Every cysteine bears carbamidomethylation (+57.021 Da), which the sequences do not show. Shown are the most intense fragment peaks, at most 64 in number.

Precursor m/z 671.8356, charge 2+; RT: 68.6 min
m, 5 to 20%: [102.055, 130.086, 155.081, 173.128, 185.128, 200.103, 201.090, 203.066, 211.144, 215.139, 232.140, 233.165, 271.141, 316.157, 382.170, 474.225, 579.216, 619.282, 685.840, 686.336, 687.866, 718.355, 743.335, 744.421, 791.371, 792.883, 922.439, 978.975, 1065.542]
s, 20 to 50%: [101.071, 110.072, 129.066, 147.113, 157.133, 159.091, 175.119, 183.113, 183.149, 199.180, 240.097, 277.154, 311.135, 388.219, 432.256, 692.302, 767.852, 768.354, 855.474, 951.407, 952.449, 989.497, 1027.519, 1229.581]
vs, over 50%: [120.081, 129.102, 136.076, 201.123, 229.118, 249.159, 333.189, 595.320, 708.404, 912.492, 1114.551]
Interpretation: IDSDGFLYVTGR (almost certain)
Modifications: none
Chemical formula: C60H91N15O20
Calculated monoisotopic mass: 1341.6565 Da
Taxon: Nasonia vitripennis
Order not fixed by the main ion series: none
What each peak is:
- imm(Y), 136.076
- y5, 595.320
- imm(F), 120.081
- y6, 708.404
- a2, 201.123
- b2, 229.118
- y10, 1114.551
- int. LY-CO, 249.159
- y3, 333.189
- y8, 912.492
- y1, 175.119
- y11, 1229.581
- int. LY, 277.154
- y4, 432.256
- y9, 1027.519
- y7, 855.474
- int. DS, 203.066
- y2, 232.140
- y3-NH3, 316.157

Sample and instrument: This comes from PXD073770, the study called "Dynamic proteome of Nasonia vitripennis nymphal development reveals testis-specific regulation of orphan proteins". Biological source: Nasonia vitripennis. The sample was digested using trypsin. The instrument was Q Exactive HF.